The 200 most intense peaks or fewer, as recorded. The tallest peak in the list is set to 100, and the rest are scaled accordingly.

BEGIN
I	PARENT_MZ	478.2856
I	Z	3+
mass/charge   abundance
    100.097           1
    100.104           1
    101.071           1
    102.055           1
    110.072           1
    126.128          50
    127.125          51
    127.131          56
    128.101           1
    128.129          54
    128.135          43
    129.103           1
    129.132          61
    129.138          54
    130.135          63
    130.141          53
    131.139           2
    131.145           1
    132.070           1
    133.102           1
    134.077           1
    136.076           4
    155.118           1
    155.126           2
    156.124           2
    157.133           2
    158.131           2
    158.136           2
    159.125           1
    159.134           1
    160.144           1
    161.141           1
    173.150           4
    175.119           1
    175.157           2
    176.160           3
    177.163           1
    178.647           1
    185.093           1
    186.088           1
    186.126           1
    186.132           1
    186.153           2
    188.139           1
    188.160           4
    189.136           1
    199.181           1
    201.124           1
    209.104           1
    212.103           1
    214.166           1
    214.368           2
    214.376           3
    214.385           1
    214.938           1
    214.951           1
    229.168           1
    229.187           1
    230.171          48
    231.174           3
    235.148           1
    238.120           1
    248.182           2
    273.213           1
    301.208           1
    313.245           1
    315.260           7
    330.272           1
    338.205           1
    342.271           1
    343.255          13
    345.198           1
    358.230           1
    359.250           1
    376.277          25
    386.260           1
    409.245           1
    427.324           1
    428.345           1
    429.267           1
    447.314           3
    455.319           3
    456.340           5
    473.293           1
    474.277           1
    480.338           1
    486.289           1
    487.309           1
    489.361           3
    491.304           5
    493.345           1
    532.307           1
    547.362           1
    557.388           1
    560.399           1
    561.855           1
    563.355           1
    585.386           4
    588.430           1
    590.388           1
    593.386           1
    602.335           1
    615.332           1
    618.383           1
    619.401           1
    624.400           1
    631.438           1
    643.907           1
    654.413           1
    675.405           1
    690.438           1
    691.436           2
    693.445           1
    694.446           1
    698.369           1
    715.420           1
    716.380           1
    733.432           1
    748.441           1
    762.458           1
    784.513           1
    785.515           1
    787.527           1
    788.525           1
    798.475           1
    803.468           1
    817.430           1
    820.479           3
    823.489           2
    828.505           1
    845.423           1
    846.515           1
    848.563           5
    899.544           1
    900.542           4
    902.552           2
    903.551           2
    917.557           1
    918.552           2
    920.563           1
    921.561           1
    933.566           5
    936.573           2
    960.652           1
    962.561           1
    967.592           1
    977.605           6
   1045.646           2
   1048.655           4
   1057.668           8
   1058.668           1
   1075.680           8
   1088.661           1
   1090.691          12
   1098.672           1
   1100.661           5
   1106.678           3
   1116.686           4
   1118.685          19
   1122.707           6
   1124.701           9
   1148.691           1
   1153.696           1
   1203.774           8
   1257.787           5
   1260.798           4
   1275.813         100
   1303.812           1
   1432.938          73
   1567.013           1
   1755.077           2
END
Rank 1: (tmt)-AQGETEVLK(tmt), probability 60%; alternatively anything else, probability 40%
Precursor neutral mass: 1431.835 Da
Fragment annotation: 101.071 Imm-Q, 102.055 Imm-E, 126.128 reporter, 127.125 reporter, 127.131 reporter, 128.129 reporter, 128.135 reporter, 129.132 reporter, 129.138 reporter, 130.135 reporter, 130.141 reporter, 131.139 reporter, 131.145 reporter, 230.171 whole tag, 231.174 whole tag+i, 273.213 a1, 301.208 b1, 359.250 y1-NH3, 376.277 y1, 429.267 b2, 474.277 y6(2+), 486.289 b3, 489.361 y2, 588.430 y3, 615.332 b4, 698.369 b5-H2O, 716.380 b5, 817.430 a6, 845.423 b6

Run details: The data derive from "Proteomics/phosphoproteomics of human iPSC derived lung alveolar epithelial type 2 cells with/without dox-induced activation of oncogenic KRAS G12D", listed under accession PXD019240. Source species: Homo sapiens. Experimental condition: strain: iPSC line with NKX2-1 GFP and SFTPC tdTomato reporters; material: iPSC-derived alveolar epithelial type 2 cells; genotype: doxycycline-inducible KRAS G12D in AAVS1; extract: whole proteome; tmt mix: doxycycline vs vehicle. Peptides were produced with trypsin as the protease. Spectra were acquired on Q Exactive HF-X. Processing: isotope clusters collapsed and converted to charge 1; other peaks left as measured.